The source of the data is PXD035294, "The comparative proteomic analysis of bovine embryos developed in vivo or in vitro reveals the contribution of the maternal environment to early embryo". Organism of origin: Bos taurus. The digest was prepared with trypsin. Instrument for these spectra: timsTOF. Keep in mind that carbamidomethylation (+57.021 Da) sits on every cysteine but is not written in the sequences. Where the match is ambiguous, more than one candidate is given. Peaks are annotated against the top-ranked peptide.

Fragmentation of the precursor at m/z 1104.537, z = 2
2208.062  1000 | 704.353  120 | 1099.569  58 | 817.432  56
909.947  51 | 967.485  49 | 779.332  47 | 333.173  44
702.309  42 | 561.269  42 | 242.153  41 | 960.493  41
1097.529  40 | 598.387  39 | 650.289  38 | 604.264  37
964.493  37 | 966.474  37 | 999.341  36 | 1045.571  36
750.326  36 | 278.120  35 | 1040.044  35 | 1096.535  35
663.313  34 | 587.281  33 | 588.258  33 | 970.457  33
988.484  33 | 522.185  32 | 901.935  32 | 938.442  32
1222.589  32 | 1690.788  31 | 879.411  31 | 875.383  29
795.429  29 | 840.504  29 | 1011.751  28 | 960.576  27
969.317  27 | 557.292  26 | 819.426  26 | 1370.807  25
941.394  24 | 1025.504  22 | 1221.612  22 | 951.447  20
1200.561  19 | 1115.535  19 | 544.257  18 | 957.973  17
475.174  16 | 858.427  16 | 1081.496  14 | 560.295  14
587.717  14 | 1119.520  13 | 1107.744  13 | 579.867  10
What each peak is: 2208.062 = precursor, 704.353 = y7, 817.432 = y8, 909.947 = y17^2, 333.173 = y3, 1097.529 = b10-H2O, 964.493 = y9, 966.474 = y18^2, 1040.044 = y19^2, 587.281 = b5-H2O, 588.258 = b5-NH3, 970.457 = b9-NH3, 1690.788 = y16, 1221.612 = y11, 1115.535 = b10, 957.973 = y18-NH3^2, 560.295 = y5
Sequence: EFLQSGPDLQEFISGNLADK (0.99)
PTMs: none
Molecular formula: C98H150N24O34
Calculated mass: 2207.0746 Da
Explained intensity: 56%
Backbone bonds with an ion: 11 of 19
Source protein: Lipoyl synthase, mitochondrial (LIAS, Q5BIP7)
Measured neutral mass: 2207.059 Da
Stretches of unproven order: S5-L9, S14-G15, N16-L17, A18-K20